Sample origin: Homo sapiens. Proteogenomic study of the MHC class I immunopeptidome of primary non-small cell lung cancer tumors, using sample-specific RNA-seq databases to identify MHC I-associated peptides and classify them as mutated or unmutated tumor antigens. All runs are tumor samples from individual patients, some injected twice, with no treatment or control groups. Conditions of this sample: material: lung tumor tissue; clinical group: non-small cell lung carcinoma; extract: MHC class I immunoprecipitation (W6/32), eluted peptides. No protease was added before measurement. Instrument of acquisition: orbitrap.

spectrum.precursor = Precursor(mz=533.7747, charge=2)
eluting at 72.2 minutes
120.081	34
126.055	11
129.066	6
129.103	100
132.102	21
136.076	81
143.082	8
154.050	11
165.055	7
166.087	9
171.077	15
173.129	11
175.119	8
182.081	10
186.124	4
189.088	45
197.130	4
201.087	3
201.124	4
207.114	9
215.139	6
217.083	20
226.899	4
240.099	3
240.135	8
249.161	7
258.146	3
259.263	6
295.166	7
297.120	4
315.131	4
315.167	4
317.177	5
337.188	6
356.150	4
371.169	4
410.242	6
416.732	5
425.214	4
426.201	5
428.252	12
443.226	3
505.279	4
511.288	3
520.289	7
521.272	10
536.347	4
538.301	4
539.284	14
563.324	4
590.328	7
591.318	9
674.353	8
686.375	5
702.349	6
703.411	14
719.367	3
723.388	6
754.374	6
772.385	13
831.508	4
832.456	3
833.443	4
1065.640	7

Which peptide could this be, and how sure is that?
SEQGEKLYL [very likely]

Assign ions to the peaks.
136.076 → imm(Y)
189.088 → a2
132.102 → y1
217.083 → b2
772.385 → b7
428.252 → internal GEKL
295.166 → y2
754.374 → b7-18
416.732 → y7-18^2
833.443 → y7-17
536.347 → y4
297.120 → internal EQG-18
315.131 → internal EQG
315.167 → internal GEK
832.456 → y7-18
443.226 → internal QGEK

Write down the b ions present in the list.
b2 and b7.

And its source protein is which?
SH2/SH3 adapter protein NCK1 (NCK1, P16333), residues 364 to 372.

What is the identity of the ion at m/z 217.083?
m/z 217.083 is assigned as b2, that is, the first 2 residues (SE), charge 1+.